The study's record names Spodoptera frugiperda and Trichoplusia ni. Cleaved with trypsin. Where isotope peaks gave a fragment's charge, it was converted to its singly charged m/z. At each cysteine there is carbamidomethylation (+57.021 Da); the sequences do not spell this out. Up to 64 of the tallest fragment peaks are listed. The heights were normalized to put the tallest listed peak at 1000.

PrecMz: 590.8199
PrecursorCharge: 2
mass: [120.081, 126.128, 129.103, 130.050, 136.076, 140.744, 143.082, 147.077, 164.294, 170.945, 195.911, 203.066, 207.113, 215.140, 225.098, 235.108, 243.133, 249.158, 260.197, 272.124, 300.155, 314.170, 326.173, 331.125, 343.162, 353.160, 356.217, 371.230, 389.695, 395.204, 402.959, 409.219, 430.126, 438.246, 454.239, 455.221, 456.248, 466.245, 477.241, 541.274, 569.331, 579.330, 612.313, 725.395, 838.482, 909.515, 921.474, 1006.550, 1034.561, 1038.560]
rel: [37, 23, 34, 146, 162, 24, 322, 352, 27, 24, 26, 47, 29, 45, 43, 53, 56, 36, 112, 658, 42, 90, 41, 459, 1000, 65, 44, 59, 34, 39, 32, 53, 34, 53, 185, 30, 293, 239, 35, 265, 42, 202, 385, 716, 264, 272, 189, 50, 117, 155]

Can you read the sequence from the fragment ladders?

Precursor m/z 590.8199, charge 2+, neutral mass 1179.625 Da.

The y-ion series, read from the C-terminus, with a start of 19.018 (water plus a proton):
y1 147.077: +128.059 = Q
y 454.239: +307.162 = a gap, left open
y 541.274: +87.035 = S
y 612.313: +71.039 = A
y 725.395: +113.082 = L/I
y 838.482: +113.087 = L/I
y 909.515: +71.033 = A
y 1038.560: +129.045 = E
Subtracting the last y ion from MH+: 142.07 = maybe A + A

b series, reading in from the N-terminus, initial value a proton (1.007):
b 143.082: +142.075 = maybe A + A
b 272.124: +129.042 = E
b 343.162: +71.038 = A
b 456.248: +113.086 = L/I
b 569.331: +113.083 = L/I
b 921.474: +352.143 = a gap, left open
b 1034.561: +113.087 = L/I
From: last b ion; to: whole peptide (MH+ - H2O); difference: 128.06 = Q

b 921.474 plus y 454.239 differs from the neutral mass plus two protons by 194.07 = a gap that could be G + H

These singly charged ions give only part of the sequence: <gap 142.075>EALLAS<gap 194.07>LQ. Any L could be I.

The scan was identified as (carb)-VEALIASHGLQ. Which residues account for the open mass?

142.075 = (carb)-V (calculated 142.074)
194.07 = HG (calculated 194.080)
Total: 1179.625 Da calculated, 1179.625 Da from the precursor.

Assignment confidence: highly likely, 85%
Fragment assignments: 130.050 is y1-NH3 | 143.082 is b1 | 147.077 is y1 | 225.098 is internal SH | 243.133 is y2-NH3 | 272.124 is b2 | 300.155 is y3-NH3 | 314.170 is internal EAL | 343.162 is b3 | 353.160 is internal ASHG | 395.204 is internal SHGL | 409.219 is internal IASH | 454.239 is y4 | 456.248 is b4 | 541.274 is y5 | 569.331 is b5 | 612.313 is y6 | 725.395 is y7 | 838.482 is y8 | 909.515 is y9 | 921.474 is b9 | 1034.561 is b10 | 1038.560 is y10